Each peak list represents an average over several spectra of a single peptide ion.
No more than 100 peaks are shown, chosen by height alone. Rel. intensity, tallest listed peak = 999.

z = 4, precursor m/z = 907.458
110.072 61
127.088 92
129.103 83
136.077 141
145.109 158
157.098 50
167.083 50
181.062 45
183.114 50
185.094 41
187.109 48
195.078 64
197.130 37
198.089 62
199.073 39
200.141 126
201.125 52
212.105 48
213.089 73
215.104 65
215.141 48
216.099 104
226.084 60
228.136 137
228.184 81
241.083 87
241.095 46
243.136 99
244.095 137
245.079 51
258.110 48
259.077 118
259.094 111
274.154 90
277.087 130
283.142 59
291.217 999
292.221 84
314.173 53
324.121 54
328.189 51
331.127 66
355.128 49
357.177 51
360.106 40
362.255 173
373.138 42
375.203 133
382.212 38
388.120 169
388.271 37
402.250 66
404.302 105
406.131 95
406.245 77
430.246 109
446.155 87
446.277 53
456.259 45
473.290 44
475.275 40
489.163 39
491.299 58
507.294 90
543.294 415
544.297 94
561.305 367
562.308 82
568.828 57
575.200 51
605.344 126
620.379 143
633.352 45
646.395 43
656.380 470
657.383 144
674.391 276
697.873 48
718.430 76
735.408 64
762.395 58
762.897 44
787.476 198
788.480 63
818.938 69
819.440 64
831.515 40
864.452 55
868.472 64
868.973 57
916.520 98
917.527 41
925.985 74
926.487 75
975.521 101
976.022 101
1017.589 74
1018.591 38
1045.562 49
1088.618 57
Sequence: (itraq4)-ETVSIIEEM(ox)EENIVDVLEEEK(itraq4)EDLTDK(itraq4) [0.99]
Modifications: an iTRAQ 4-plex tag on the N-terminus, oxidation on M9, an iTRAQ 4-plex tag on K21 and an iTRAQ 4-plex tag on K27
Chemical formula: C146[13C]9H256N33[15N]3O60S
Theoretical neutral mass: 3625.8021 Da
Share of listed intensity explained: 75%
Bond coverage: 21 of 26
Peak labels: 145.109 cleaved tag, 183.114 int(TV-H2O), 187.109 int(VS), 197.130 int(LT-H2O), 200.141 int(NI-CO), 201.125 int(TV), 215.104 int(VD), 215.141 int(LT), 216.099 int(EN-CO), 226.084 int(EN-H2O), 228.136 int(NI), 241.083 int(EE-H2O), 243.136 int(IE), 244.095 int(EN), 245.079 int(ED), 259.077 int(EM(ox)-H2O), 259.094 int(EE), 274.154 b1, 277.087 int(EM(ox)), 291.217 y1, 292.221 y1 iso1, 314.173 int(VDV), 328.189 int(IVD), 355.128 int(EEN-H2O), 357.177 int(ENI), 373.138 int(EEN), 375.203 b2, 388.120 int(EEM(ox)-H2O), 402.250 int(EK(itraq4)), 406.131 int(EEM(ox)), 406.245 y2, 446.277 a3, 456.259 b3-H2O, 507.294 y3, 543.294 b4-H2O, 544.297 b4-H2O iso1, 561.305 b4, 562.308 b4 iso1, 568.828 y7^2, 620.379 y4, 633.352 y8^2, 646.395 a5, 656.380 b5-H2O, 657.383 b5-H2O iso1, 674.391 b5, 697.873 y9^2, 735.408 y5, 762.395 y10^2, 762.897 y10^2 iso1, 787.476 b6, 788.480 b6 iso1, 818.938 y11^2, 819.440 y11^2 iso1, 864.452 y6, 868.472 y12^2, 868.973 y12^2 iso1, 916.520 b7, 917.527 b7 iso1, 925.985 y13^2, 926.487 y13^2 iso1, 975.521 y14^2, 976.022 y14^2 iso1, 1045.562 b8

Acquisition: This sample is of Plasmodium falciparum origin. Fragmentation: HCD.